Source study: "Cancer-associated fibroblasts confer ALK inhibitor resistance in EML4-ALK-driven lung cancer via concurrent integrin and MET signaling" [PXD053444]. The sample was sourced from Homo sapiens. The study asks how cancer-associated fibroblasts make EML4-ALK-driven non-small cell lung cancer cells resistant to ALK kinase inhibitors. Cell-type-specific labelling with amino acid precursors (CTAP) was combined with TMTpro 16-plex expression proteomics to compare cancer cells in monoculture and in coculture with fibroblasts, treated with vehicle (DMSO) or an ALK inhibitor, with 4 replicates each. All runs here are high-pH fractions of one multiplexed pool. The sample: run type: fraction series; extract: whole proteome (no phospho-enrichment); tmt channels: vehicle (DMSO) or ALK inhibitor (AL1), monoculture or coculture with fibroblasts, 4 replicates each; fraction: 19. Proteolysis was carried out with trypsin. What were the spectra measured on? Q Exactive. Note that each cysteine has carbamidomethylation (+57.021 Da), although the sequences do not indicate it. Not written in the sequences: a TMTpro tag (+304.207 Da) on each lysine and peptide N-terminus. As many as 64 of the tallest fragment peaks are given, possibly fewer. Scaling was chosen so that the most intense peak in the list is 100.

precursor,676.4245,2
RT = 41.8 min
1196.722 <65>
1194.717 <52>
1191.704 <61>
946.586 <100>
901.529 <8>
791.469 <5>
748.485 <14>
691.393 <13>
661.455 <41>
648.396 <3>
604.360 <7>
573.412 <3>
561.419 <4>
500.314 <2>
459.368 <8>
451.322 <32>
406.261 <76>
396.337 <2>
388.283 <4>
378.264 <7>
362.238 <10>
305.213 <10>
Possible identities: {"TPTSPIK": "tentative", "TPTSPLK": "tentative"}
The I/L forms fit the peaks equally well.
Observed mass: 1350.834 Da
Annotated peaks for the first candidate: {"305.213": "whole tag", "378.264": "a1", "406.261": "b1", "451.322": "y1", "604.360": "b3", "661.455": "y3", "691.393": "b4", "748.485": "y4", "901.529": "b6", "946.586": "y6"}